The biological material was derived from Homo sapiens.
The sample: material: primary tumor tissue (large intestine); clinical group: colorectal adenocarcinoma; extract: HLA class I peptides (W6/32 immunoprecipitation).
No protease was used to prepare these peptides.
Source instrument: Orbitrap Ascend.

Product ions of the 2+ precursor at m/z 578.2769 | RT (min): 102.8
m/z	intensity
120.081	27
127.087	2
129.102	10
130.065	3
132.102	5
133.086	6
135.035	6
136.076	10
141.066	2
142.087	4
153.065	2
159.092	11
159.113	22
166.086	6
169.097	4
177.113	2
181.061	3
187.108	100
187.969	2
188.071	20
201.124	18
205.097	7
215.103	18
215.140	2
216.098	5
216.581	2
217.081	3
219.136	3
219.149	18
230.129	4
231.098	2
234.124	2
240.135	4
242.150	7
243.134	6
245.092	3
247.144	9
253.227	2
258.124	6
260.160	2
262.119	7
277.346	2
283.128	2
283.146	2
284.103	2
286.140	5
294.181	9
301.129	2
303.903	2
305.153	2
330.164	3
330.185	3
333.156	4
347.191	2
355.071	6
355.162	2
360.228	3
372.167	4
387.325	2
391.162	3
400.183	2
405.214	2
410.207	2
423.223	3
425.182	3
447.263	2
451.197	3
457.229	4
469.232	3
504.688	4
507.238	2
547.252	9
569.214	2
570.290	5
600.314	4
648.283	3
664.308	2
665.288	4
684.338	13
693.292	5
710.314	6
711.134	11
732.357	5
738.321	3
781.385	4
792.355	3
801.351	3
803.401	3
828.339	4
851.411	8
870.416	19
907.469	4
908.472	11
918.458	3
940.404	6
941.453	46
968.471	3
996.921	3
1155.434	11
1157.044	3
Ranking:
- DVAWNFEKF [near certain]
Modified residues: none; Calculated mass: 1154.5397 Da; Intensity explained: 41%; Backbone bonds with an ion: 7 of 8
Matched peaks: 120.081 = imm F, 159.092 = imm W, 166.086 = y1, 187.108 = a2, 215.103 = b2, 286.140 = b3, 294.181 = y2, 372.167 = int(AWN), 391.162 = int(NFE), 405.214 = y3-H2O, 423.223 = y3, 570.290 = y4, 684.338 = y5, 870.416 = y6, 941.453 = y7